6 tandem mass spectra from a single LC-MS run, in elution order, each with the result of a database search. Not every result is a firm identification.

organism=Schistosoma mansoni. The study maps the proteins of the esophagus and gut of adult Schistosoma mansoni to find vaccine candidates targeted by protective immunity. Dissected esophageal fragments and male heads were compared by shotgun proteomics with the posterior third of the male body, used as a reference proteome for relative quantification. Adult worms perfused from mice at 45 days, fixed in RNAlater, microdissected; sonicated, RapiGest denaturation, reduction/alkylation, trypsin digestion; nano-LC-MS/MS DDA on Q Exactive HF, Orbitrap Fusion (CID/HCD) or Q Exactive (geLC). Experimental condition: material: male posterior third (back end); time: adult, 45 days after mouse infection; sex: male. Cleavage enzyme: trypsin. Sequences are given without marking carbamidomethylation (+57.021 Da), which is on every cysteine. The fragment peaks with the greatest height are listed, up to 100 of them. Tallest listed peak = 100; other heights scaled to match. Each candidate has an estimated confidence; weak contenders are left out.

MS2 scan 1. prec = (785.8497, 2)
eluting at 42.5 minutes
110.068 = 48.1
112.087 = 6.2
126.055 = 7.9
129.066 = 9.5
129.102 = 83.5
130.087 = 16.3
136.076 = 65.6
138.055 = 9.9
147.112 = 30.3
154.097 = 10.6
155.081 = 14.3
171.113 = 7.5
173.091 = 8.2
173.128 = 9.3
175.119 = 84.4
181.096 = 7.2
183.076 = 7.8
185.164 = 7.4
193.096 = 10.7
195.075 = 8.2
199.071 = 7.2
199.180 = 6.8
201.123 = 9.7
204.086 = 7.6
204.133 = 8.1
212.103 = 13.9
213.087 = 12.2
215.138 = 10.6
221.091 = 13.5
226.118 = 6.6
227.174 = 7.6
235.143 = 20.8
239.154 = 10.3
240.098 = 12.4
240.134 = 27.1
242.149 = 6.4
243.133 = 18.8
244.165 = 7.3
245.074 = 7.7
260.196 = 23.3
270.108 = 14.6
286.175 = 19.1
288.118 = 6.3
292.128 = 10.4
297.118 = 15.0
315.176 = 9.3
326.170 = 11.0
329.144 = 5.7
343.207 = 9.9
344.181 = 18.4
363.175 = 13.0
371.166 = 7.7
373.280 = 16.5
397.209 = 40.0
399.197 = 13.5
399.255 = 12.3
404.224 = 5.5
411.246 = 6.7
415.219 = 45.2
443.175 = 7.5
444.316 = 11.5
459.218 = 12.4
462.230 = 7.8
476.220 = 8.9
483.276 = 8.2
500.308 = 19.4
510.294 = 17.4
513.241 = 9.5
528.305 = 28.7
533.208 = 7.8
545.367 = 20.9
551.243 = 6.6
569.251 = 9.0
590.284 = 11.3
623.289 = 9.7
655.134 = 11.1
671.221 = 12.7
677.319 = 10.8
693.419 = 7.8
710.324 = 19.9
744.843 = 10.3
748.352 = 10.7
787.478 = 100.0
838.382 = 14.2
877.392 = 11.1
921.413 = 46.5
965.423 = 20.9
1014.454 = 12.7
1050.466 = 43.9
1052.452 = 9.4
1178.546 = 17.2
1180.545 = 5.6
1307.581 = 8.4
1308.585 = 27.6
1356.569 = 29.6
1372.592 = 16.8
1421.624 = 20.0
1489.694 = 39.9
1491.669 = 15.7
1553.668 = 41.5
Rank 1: QAEKEM[+15.9949]QSFWDR
Certainty: highly likely, 90%
Ion assignments: R-NH3 immonium 112.087, y1 175.119, b2-NH3 183.076, b3 329.144, y3 476.220, b5-NH3 569.251, y4 623.289, y5 710.324, y6 838.382, y7-CH4SO 921.413, y8-CH4SO 1050.466

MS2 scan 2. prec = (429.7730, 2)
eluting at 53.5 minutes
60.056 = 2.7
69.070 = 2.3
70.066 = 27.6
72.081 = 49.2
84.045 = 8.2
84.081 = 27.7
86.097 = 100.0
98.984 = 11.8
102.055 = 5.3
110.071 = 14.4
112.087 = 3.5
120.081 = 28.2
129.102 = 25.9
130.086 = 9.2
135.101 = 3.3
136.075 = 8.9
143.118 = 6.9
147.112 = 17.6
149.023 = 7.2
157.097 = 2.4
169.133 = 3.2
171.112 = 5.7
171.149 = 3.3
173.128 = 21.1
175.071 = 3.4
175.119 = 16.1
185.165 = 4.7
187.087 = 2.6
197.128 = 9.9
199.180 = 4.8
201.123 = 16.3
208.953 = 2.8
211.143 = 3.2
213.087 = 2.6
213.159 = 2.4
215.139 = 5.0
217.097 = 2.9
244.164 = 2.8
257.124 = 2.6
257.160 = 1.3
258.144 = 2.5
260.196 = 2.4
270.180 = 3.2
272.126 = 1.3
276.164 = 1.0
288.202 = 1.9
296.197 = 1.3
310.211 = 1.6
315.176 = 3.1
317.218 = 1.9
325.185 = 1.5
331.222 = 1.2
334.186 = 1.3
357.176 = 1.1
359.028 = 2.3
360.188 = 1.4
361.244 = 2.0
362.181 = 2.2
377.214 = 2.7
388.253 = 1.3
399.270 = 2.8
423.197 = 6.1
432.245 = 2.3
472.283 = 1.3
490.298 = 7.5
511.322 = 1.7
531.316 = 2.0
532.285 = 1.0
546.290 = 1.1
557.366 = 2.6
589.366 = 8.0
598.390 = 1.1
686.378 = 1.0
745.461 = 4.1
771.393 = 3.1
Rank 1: LGVVLTTR
Certainty: almost certain, 99%
Ion assignments: V immonium 72.081, L/I immonium 86.097, R-NH3 immonium 112.087, a2 143.118, b2 171.112, y1 175.119, b3 270.180, y2 276.164, y3-NH3 360.188, y3 377.214, y4-H2O 472.283, y4 490.298, y5 589.366, y7 745.461

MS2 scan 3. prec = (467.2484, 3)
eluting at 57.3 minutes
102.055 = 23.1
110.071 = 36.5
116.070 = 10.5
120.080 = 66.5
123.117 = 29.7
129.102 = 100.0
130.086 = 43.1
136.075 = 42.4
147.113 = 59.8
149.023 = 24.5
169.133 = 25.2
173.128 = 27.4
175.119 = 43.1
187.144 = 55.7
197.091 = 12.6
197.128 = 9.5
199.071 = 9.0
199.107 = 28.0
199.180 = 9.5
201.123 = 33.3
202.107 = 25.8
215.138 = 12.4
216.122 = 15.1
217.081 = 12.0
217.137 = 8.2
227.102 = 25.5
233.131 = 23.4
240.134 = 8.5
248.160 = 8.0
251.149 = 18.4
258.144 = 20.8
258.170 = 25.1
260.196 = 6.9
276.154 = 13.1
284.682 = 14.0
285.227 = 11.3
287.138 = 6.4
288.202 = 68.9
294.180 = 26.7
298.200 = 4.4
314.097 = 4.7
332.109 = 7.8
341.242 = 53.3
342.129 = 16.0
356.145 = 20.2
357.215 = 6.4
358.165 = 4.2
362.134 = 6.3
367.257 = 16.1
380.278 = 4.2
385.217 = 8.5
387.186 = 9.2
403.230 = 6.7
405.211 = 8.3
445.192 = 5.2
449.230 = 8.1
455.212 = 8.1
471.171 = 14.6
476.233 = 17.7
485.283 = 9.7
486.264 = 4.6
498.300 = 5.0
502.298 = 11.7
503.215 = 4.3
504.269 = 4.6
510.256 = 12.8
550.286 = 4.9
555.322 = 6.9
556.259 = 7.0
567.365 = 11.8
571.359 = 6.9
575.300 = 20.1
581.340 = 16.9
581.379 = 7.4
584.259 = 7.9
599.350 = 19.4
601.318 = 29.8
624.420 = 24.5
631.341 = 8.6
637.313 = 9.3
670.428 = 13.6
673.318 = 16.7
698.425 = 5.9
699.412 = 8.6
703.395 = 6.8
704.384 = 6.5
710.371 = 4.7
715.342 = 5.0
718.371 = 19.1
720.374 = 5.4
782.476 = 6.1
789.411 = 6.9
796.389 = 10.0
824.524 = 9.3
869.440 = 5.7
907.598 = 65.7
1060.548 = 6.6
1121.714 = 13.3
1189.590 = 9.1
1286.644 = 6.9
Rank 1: LPEDELKVAEEK
Certainty: highly likely, 90%
Ion assignments: E immonium 102.055, y1-H2O 129.102, y1-NH3 130.086, y1 147.113, y2-H2O 258.144, y2 276.154, y3-H2O 387.186, b4 455.212, y4 476.233, a5 556.259, y5 575.300, b5 584.259, y6 703.395, y9 1060.548, y10 1189.590, y11 1286.644

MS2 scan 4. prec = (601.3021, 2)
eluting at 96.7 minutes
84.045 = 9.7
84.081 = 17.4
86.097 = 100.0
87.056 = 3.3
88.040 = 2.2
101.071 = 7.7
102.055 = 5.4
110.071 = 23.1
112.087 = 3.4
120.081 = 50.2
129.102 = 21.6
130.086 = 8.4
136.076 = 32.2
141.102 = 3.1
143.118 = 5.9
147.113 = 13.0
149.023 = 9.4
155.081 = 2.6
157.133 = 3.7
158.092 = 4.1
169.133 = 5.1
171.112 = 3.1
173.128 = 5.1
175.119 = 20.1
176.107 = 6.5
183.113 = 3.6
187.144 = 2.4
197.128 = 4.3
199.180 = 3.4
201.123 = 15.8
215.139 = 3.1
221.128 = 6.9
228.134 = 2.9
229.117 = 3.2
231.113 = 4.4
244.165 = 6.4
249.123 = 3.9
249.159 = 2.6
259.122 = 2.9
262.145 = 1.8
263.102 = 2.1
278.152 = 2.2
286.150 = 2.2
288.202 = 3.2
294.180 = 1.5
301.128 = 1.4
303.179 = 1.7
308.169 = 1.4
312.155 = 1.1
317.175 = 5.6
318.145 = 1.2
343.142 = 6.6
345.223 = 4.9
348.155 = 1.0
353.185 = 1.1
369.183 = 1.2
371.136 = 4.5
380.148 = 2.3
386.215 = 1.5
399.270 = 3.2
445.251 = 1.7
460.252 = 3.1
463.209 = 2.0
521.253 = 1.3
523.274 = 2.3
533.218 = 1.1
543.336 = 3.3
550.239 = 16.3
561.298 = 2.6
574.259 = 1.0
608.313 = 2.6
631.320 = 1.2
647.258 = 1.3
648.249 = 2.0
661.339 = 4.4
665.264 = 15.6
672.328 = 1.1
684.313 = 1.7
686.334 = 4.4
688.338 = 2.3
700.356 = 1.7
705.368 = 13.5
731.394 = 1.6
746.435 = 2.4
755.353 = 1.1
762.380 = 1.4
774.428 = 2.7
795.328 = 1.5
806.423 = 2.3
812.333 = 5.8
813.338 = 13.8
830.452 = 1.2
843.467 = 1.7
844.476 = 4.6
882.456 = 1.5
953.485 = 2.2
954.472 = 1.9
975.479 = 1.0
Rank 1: FTFTPYGVNR
Certainty: almost certain, 99%
Ion assignments: N immonium 87.056, R-NH3 immonium 112.087, F immonium 120.081, Y immonium 136.076, y1-NH3 158.092, y1 175.119, a2 221.128, b2-H2O 231.113, b2 249.123, internal-PYG 318.145, y6²⁺ 353.185, y4 445.251, y5 608.313, y6-NH3 688.338, y6 705.368, y7 806.423, y8 953.485

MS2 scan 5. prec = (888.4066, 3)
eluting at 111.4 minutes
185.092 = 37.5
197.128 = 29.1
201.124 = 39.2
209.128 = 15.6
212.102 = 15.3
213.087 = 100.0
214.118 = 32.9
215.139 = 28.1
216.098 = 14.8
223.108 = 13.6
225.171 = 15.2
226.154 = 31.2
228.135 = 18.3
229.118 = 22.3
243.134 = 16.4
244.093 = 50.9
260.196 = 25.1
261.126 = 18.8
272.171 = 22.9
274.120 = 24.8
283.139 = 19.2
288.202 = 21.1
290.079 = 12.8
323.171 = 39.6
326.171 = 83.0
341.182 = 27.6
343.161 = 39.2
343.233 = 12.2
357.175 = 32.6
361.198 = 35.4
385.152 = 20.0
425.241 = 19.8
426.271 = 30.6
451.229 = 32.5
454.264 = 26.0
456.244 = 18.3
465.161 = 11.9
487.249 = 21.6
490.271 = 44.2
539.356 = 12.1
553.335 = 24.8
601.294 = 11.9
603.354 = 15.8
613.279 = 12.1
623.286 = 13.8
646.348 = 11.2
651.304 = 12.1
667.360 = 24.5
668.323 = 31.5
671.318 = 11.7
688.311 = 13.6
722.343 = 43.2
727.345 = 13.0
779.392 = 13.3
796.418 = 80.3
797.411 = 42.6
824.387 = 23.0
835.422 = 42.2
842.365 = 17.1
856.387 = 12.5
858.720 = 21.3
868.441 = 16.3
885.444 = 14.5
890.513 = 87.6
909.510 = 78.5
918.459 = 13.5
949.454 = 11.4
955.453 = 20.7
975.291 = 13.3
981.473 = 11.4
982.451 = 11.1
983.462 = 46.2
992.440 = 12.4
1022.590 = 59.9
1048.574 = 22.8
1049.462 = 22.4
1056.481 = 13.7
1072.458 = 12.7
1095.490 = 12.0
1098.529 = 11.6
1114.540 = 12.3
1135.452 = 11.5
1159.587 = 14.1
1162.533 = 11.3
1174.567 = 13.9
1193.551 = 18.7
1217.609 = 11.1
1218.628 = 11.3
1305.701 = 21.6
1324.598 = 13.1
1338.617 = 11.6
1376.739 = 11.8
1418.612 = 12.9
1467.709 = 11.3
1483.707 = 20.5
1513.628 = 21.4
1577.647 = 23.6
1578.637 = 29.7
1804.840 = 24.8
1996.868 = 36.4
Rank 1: KPDIVNEIICCCNNHEIM[+15.9949]M[+15.9949]LK
Certainty: highly likely, 90%
Ion assignments: b2-NH3 209.128, b2 226.154, y2 260.196, b3-H2O 323.171, b3 341.182, y3-CH4SO 343.233, a4 426.271, b4 454.264, y4-CH4SO 490.271, b5 553.335, y5-CH4SO 603.354, y5 667.360, b7-NH3 779.392, b7 796.418, b8 909.510, b9 1022.590, b16 1996.868

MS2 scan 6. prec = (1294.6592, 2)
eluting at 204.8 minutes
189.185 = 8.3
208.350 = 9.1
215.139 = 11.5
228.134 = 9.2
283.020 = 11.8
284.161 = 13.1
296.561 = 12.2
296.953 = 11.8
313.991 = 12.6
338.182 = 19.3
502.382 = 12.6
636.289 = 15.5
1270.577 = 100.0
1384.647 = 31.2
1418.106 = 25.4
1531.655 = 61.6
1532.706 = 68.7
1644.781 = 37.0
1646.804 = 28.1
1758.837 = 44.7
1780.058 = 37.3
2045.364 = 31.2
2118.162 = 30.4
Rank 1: TLSLTSDILLFNPANYTAWEYR
Certainty: about even, 60%
Ion assignments: b2 215.139, b3-H2O 284.161, y2 338.182, y10 1270.577, y13 1644.781